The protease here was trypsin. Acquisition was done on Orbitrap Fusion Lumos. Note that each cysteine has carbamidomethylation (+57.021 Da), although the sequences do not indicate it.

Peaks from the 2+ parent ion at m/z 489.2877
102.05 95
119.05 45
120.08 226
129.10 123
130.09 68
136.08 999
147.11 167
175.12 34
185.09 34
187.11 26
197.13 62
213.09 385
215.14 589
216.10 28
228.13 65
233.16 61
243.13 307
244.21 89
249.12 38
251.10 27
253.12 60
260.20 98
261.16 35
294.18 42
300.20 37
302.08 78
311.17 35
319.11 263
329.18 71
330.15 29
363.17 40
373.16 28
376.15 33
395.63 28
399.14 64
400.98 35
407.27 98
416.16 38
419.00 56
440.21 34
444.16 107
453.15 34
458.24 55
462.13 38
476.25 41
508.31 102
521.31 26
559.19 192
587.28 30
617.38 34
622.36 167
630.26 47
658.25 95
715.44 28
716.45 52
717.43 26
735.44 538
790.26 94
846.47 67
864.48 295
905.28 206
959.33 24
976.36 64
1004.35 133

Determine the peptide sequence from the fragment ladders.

Precursor at m/z 489.2877 and 2+, hence neutral mass 976.561 Da.

y ladder (C-terminus first), start = water + proton (19.018):
y1 147.11: +128.09 = K
y2 260.20: +113.09 = L/I
y3 407.27: +147.07 = F
y4 508.31: +101.04 = T
y5 622.36: +114.05 = N
y6 735.44: +113.08 = L/I
y7 864.48: +129.04 = E
Step from the last y ion to MH+: 113.09 = L/I

With a calculated mass of 976.559 Da, LELNTFLK is the matched peptide. The mass differences alone cannot distinguish L from I.

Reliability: almost certain, 99%
Fragment assignments: 102.05 imm. E | 120.08 imm. F | 129.10 y1-18 | 130.09 y1-17 | 147.11 y1 | 215.14 a2 | 243.13 b2 | 260.20 y2 | 311.17 int(LNT-18) | 329.18 int(LNT) | 363.17 int(NTF) | 407.27 y3 | 476.25 int(LNTF) | 508.31 y4 | 622.36 y5 | 717.43 y6-18 | 735.44 y6 | 846.47 y7-18 | 864.48 y7